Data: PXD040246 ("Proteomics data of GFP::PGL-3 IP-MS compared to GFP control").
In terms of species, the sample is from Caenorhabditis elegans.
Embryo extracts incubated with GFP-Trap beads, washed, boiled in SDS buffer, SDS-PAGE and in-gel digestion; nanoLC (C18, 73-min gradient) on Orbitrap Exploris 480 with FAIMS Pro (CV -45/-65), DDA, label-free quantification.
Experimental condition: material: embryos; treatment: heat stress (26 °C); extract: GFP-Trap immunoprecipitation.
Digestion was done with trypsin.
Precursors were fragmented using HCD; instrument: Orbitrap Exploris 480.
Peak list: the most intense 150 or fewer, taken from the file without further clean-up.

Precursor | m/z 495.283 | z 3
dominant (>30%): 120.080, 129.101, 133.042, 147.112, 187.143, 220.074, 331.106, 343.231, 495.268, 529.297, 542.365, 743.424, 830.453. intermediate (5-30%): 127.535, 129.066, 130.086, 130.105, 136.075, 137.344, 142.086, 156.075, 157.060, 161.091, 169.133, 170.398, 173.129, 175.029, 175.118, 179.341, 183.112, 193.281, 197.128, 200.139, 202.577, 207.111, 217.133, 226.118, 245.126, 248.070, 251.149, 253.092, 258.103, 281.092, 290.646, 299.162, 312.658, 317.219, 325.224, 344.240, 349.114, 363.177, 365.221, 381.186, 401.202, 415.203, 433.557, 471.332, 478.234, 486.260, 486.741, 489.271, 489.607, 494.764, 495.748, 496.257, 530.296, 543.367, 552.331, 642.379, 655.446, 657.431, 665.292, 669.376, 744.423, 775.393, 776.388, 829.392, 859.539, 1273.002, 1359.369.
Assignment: KDHPFGFIAKPVK (prob. 90%)
Chemical formula: C72H110N18O16
Theoretical neutral mass: 1482.8347 Da
Matched intensity: 34%
Backbone bonds with an ion: 8 of 12
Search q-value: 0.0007
Protein match: SUMO-conjugating enzyme UBC9 (ubc-9, Q95017)
Labelled peaks: 120.080 is imm(F) | 129.101 is y1-H2O | 130.086 is y1-NH3 | 130.105 is y1-H2O isotope | 147.112 is y1 | 226.118 is b2-H2O | 325.224 is y3-H2O | 343.231 is y3 | 363.177 is b3-H2O | 381.186 is b3 | 415.203 is b7 2+ | 471.332 is y4 | 478.234 is b4 | 489.271 is precursor-H2O 3+ | 489.607 is precursor-NH3 3+ | 542.365 is y5 | 543.367 is y5 isotope | 552.331 is y10 2+ | 655.446 is y6 | 665.292 is b6-NH3 | 669.376 is b12 2+ | 829.392 is b7 | 859.539 is y8